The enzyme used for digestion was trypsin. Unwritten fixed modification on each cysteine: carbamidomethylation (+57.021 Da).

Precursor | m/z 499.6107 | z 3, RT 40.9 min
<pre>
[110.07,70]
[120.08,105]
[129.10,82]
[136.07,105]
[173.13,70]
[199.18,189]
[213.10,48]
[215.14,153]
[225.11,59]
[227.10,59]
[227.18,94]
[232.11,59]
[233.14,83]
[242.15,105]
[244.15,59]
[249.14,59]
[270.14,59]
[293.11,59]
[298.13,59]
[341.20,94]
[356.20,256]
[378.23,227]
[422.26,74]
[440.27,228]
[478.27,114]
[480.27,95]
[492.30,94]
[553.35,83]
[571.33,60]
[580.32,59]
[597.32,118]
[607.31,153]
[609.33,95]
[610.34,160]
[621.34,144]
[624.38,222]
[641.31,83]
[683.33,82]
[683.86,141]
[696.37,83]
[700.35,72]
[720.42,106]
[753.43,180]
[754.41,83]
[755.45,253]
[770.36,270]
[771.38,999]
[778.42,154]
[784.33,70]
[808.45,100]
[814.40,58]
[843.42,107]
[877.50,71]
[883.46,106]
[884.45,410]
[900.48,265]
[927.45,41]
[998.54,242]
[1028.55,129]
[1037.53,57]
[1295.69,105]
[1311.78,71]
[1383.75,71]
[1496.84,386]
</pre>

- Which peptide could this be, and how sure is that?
  1. IQNIQFEAIVGHK [0.99]

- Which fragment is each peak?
  110.07: immonium H, 120.08: immonium F, 129.10: y1-H2O, 242.15: b2, 356.20: b3, 440.27: y4, 553.35: y5, 571.33: y10^2, 580.32: b5-NH3, 624.38: y6, 683.86: y12-NH3^2, 753.43: y7, 883.46: y8-NH3, 900.48: y8, 927.45: b8-NH3, 1028.55: y9, 1383.75: y12, 1496.84: precursor

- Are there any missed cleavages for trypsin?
  No missed cleavages.